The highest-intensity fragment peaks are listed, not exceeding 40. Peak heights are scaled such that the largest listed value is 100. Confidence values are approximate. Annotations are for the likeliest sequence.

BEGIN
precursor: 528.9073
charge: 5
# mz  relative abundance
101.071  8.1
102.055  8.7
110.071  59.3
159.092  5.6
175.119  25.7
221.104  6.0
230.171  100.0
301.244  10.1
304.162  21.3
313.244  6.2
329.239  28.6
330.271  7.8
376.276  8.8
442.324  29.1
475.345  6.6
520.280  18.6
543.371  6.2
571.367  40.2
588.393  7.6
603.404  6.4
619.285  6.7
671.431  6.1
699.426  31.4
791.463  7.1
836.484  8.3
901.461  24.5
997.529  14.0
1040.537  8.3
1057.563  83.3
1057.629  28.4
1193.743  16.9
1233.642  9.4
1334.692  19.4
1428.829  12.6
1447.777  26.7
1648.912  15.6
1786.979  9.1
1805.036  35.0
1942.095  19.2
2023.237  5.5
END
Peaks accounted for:
175.12,y1 +R
304.16,y2 +E
619.29,y4 +WE
1233.64,y7 +K(tmt)EQ
1334.69,y8 +T
1447.78,y9 +L
1805.04,y10 +K(tmt)
1942.10,y11 +H
329.24,b1 +(tmt)-V
442.32,b2 +L
571.37,b3 +E
699.43,b4 +Q
836.48,b5 +H
1193.74,b6 +K(tmt)
301.24,a1
543.37,a3
671.43,a4
101.07,imm. Q
102.06,imm. E
110.07,imm. H
159.09,imm. W
230.17,intact tag
Call: (tmt)-VLEQHK(tmt)LTK(tmt)EQWEER [0.99]
Mods: a TMT 6/10/11-plex tag on the N-terminus, a TMT 6/10/11-plex tag on K6 and a TMT 6/10/11-plex tag on K9
Monoisotopic mass: 2639.5004 Da
Mass error: -0.1 ppm
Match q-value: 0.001
Protein match: Radixin (RDX, P35241)
Residues: 157-171
Protein's organism: Homo sapiens
Order not fixed by the main ion series: K9-Q11, W12-E13

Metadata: The sample originates from Homo sapiens. Conditions of this sample: strain: iPSC line with NKX2-1 GFP and SFTPC tdTomato reporters; material: iPSC-derived alveolar epithelial type 2 cells; genotype: doxycycline-inducible KRAS G12D in AAVS1; extract: whole proteome; tmt mix: doxycycline vs vehicle. Proteins were proteolysed with trypsin. Run on Q Exactive HF-X. Where isotope peaks gave a fragment's charge, it was converted to its singly charged m/z.